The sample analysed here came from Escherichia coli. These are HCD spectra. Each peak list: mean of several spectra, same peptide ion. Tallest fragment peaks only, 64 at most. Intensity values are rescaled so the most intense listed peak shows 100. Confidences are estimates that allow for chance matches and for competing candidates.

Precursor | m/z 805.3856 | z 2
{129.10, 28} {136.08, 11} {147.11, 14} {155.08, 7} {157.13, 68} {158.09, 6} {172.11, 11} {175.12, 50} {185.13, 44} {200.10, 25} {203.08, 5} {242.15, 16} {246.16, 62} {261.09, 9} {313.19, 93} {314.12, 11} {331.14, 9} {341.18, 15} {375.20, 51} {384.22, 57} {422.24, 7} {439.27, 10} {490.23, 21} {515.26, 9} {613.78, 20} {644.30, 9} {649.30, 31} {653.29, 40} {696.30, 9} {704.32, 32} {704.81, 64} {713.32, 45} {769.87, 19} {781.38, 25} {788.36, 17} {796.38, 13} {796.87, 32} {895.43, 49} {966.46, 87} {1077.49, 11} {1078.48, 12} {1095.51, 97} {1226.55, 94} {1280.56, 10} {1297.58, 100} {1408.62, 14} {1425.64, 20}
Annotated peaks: y1 (175.12), y2 (246.16), y3 (375.20), y4 (490.23), y5 (653.29), y6 (781.38), y7 (895.43), y8 (966.46), y9 (1095.51), y10 (1226.55), y10^2 (613.78), y11 (1297.58), y11^2 (649.30), y12 (1425.64), y12^2 (713.32), y13^2 (769.87), b2 (185.13), b3 (313.19), b4 (384.22), b5 (515.26), b6 (644.30), y1-17 (158.09), y9-18 (1077.49), y9-17 (1078.48), y11-17 (1280.56), y12-17 (1408.62), y12-18^2 (704.32), y12-17^2 (704.81), a2 (157.13), precursor-18^2 (796.38), precursor-17^2 (796.87), internal QA-28 (172.11), internal QA (200.10), internal AM (203.08), internal LQ (242.15), internal ME (261.09), internal QAM (331.14), Y immonium (136.08)
Candidate sequences:
1) ALQAMEANKYDEAR | 99%
Share of listed intensity explained: 92%
Bond coverage: 13 of 13
From protein: Beta-barrel assembly-enhancing protease (bepA, P66948)
Location: 316-329
Order taken from the database: none